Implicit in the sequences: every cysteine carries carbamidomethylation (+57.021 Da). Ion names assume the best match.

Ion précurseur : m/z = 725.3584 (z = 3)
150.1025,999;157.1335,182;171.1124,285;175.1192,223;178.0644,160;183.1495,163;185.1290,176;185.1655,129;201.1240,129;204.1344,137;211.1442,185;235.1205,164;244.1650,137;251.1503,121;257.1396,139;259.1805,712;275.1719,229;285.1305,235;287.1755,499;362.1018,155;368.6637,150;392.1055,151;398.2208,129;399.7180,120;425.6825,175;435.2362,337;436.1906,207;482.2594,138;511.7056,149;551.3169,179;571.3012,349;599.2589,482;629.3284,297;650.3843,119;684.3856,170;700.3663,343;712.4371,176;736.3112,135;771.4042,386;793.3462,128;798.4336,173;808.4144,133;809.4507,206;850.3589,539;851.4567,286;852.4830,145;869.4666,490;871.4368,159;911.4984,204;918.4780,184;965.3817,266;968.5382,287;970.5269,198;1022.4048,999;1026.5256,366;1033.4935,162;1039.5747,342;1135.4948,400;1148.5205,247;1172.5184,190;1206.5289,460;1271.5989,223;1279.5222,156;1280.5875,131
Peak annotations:
157.13 internal AL-CO
171.11 internal AV
175.12 y1
185.13 internal AL
251.15 internal HL
259.18 a2
287.18 b2
368.66 y5^2
398.22 internal FHL
399.72 b6^2
425.68 y7^2
435.24 b7^2
436.19 y3
511.71 y9^2
571.30 b4
599.26 y4
684.39 b5
736.31 y5
793.35 y6
798.43 b6
850.36 y7
851.46 b7-H2O
869.47 b7
965.38 y8
968.54 b8
1022.40 y9
1039.57 b9
1135.49 y10
1206.53 y11
Candidate: (+26)-IFFHLNAVALGDGGHYTCR
Confidence: 0.90
Modified residues: an acetaldehyde adduct on the N-terminus; Mass error: +0.3 ppm; Matched intensity: 55%; Bonds covered: 15 of 18; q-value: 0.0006; Protein: Alpha-1B-glycoprotein (A1BG, P04217); Protein positions: 262-280; Precursor neutral mass: 2173.053 Da

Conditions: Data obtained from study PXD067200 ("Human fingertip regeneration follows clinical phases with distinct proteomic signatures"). Species: Homo sapiens. Experimental condition: material: wound fluid; clinical group: fingertip amputation wound; treatment: silicone finger cap. Enzymatic digestion was performed using trypsin. Acquisition was done on Q Exactive HF.